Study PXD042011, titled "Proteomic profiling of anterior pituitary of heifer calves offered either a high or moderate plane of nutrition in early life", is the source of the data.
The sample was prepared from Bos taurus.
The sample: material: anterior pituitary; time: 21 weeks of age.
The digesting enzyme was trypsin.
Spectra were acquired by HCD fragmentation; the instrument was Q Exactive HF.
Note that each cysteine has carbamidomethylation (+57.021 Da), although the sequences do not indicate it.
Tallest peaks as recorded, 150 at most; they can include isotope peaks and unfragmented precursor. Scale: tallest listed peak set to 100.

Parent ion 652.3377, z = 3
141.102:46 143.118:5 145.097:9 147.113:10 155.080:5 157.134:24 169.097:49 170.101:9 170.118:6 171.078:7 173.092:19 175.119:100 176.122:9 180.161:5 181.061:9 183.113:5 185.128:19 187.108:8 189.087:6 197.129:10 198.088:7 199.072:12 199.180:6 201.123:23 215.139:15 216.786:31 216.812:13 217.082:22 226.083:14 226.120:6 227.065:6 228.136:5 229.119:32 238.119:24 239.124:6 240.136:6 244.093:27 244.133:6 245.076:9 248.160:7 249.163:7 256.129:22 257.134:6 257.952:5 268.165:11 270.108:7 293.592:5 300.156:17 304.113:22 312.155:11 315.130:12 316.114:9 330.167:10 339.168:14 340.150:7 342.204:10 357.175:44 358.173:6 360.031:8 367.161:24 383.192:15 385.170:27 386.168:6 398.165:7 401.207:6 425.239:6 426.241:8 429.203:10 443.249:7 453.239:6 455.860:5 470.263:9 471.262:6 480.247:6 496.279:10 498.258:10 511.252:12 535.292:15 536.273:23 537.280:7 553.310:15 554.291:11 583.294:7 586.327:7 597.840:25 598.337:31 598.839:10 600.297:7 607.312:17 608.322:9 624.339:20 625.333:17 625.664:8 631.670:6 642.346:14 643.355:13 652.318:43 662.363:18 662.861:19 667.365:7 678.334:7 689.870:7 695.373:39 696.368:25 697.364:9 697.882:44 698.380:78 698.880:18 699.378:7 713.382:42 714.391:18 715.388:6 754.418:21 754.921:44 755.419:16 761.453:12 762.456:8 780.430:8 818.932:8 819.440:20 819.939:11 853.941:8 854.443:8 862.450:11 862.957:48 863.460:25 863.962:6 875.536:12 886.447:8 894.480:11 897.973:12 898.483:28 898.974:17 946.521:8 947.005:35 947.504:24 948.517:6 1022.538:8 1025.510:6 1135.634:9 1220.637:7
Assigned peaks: y1 = 175.119; y4 = 553.310; y5 = 667.365; y7 = 894.480; y8 = 1022.538; y9 = 1135.634; b2 = 185.128; b3 = 300.156; a2 = 157.134; y1 iso1 = 176.122
First choice: LADLDEYLQNLNHIQR (confidence 0.90)
Modified residues: none; Precursor mass error: +0.2 ppm; Bond coverage: 8 of 15; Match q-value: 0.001; Neutral mass: 1953.991 Da
Looks chimeric with: QDLLTAAPASEIAEGLNLHTIRDR/4 at m/z 651.85, with b2 = 244.093; b3 = 357.175; b4 = 470.263; b6 = 642.346; b7 = 713.382